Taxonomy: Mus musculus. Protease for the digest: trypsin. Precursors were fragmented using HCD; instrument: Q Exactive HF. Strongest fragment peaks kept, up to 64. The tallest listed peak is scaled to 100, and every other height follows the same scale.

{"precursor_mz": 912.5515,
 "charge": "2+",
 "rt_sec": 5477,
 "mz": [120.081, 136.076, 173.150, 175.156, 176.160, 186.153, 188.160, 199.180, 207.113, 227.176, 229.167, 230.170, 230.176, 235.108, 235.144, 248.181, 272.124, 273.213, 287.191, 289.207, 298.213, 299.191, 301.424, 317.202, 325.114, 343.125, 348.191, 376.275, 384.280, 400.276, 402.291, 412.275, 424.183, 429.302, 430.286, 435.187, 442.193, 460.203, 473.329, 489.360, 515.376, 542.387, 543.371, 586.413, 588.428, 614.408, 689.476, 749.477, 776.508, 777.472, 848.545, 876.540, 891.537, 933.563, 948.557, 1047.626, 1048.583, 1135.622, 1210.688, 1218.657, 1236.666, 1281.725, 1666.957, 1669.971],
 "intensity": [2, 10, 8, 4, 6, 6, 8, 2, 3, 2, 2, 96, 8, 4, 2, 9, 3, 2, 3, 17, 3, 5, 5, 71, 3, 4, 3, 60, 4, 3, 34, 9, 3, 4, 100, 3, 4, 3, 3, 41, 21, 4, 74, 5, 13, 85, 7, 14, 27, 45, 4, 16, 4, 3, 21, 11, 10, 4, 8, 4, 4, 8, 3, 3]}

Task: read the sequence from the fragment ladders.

The uncharged mass of the precursor at m/z 912.5515 (2+) is 1823.088 Da.

y ions in order from the C-terminus, measured from water plus a proton (19.018):
y1 376.275: +357.257 = K(+229.16)
y2 489.360: +113.085 = L/I
y3 588.428: +99.068 = V
y4 689.476: +101.048 = T
y5 776.508: +87.032 = S
y6 891.537: +115.029 = D
y7 948.557: +57.020 = G
y8 1047.626: +99.069 = V
y9 1210.688: +163.062 = Y
y10 1281.725: +71.037 = A
Mass difference, last y ion to MH+: 542.37 = an open gap

b ladder as read from the N-terminus, with a proton (1.007) as the base:
b1 317.202: +316.195 = S with the terminal +229.16
b2 430.286: +113.084 = L/I
b3 543.371: +113.085 = L/I
b4 614.408: +71.037 = A
b5 777.472: +163.064 = Y
b6 876.540: +99.068 = V
b7 933.563: +57.023 = G
b8 1048.583: +115.020 = D
b9 1135.622: +87.039 = S
b10 1236.666: +101.044 = T
Last b ion to MH+ minus water: 569.42 = an open gap

matched_peptide = [+229.1629]-SLIAYVGDSTVLK[+229.1629]; calculated_mass = 1823.081 Da. Caveat: nothing in these steps tells L from I.

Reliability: firm
Assignments: 136.076: immonium Y | 199.180: int(LI-CO) | 207.113: int(AY-CO) | 227.176: int(LI) | 230.170: whole tag | 235.108: int(AY) | 272.124: int(VGD) | 289.207: a1 | 298.213: int(LIA) | 317.202: b1 | 348.191: int(IAY) | 376.275: y1 | 402.291: a2 | 412.275: b2-H2O | 430.286: b2 | 435.187: int(YVGD) | 489.360: y2 | 515.376: a3 | 543.371: b3 | 586.413: a4 | 588.428: y3 | 614.408: b4 | 689.476: y4 | 749.477: a5 | 776.508: y5 | 777.472: b5 | 848.545: a6 | 876.540: b6 | 891.537: y6 | 933.563: b7 | 948.557: y7 | 1047.626: y8 | 1048.583: b8 | 1135.622: b9 | 1210.688: y9 | 1218.657: b10-H2O | 1236.666: b10 | 1281.725: y10